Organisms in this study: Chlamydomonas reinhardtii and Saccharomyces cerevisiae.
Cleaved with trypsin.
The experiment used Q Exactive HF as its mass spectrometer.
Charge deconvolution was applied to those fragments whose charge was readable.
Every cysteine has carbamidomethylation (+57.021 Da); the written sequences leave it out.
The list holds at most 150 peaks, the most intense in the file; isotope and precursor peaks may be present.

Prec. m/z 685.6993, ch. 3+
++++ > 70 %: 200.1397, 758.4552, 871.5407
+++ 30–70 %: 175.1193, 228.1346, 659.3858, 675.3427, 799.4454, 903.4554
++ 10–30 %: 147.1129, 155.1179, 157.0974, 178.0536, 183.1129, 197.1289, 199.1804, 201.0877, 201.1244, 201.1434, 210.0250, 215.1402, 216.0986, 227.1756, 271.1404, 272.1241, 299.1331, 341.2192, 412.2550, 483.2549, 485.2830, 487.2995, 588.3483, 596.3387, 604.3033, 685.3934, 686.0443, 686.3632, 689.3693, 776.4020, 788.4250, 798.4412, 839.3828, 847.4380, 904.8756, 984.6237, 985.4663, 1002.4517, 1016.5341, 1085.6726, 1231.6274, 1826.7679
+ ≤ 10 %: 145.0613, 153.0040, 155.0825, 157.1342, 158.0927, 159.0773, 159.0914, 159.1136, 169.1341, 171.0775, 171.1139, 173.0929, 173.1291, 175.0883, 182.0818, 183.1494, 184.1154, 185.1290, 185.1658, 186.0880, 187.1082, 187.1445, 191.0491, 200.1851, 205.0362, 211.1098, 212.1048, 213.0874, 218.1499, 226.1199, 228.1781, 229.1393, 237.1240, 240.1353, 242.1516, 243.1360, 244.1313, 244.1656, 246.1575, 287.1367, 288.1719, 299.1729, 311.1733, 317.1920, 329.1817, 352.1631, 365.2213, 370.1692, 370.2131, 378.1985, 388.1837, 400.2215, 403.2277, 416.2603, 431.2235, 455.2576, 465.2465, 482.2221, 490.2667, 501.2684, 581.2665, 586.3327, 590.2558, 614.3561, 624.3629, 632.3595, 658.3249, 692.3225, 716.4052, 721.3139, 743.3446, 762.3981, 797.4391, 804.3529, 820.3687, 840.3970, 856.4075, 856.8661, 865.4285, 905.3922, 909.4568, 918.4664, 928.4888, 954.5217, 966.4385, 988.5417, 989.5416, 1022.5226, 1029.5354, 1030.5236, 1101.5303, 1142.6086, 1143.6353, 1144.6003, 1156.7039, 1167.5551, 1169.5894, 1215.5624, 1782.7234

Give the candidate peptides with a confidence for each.
NILAINGQSQLDIANSVER
Estimated probability: 99%
Could also be: nothing close

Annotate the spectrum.
175.1193: y1+ +R
403.2277: y3+ +VE
490.2667: y4+ +S
604.3033: y5+ +N
675.3427: y6+ +A
788.4250: y7+ +I
903.4554: y8+ +D
1016.5341: y9+ +L
1144.6003: y10+ +Q
1231.6274: y11+ +S
228.1346: b2+ +NI
341.2192: b3+ +L
412.2550: b4+ +A
158.0927: y1-NH3+
287.1367: y2-NH3+
237.1240: y4-NH3++
658.3249: y6-NH3+
211.1098: b2-NH3+
1022.5226: b10-NH3+
200.1397: a2+
299.1729: internal AIN
311.1733: internal SQL-H2O
329.1817: internal SQL
229.1393: b2+ 13C